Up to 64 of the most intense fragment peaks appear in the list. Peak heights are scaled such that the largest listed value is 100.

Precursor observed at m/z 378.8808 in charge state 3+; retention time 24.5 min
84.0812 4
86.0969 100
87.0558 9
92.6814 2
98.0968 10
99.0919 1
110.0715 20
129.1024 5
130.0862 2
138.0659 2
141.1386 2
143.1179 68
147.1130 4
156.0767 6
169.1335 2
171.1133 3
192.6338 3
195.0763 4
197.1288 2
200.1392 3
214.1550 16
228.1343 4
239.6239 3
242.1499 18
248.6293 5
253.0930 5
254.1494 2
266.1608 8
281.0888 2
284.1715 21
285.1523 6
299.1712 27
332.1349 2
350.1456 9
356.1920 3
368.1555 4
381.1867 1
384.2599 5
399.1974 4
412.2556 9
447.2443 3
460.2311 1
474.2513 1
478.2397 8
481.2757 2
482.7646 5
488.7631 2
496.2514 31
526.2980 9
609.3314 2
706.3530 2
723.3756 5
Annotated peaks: 84.0812 (imm K-NH3); 86.0969 (imm L/I); 87.0558 (imm N); 110.0715 (imm H); 129.1024 (y(1)-H2O); 130.0862 (y(1)-NH3); 143.1179 (a(1)); 147.1130 (y(1)); 171.1133 (b(1)); 200.1392 (int(IN-CO)); 214.1550 (a(2)); 228.1343 (int(IN)); 239.6239 (y(4)-H2O(2+)); 242.1499 (b(2)); 248.6293 (y(4)(2+)); 253.0930 (int(DH)); 266.1608 (y(2)-H2O); 284.1715 (y(2)); 299.1712 (b(3)); 350.1456 (int(PDH)); 356.1920 (int(AGIN)); 381.1867 (y(3)-H2O); 384.2599 (a(4)); 399.1974 (y(3)); 412.2556 (b(4)); 447.2443 (y(8)(2+)); 474.2513 (y(9)-NH3(2+)); 478.2397 (y(4)-H2O); 482.7646 (y(9)(2+)); 496.2514 (y(4)); 526.2980 (b(5)); 609.3314 (y(5)); 706.3530 (y(6)-NH3); 723.3756 (y(6))
Possible identities:
1) (cam)-IAGINIPDHK: 90%
Mods: carbamidomethylation on the N-terminus | Calculated mass: 1133.6193 Da | Precursor mass error: +1.1 ppm | Cleavages seen: 9 of 9 | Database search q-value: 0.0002 | Stretches of unproven order: none

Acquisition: Sample details: method: data-dependent acquisition. The digest was prepared with trypsin. Ion dissociation was performed by HCD.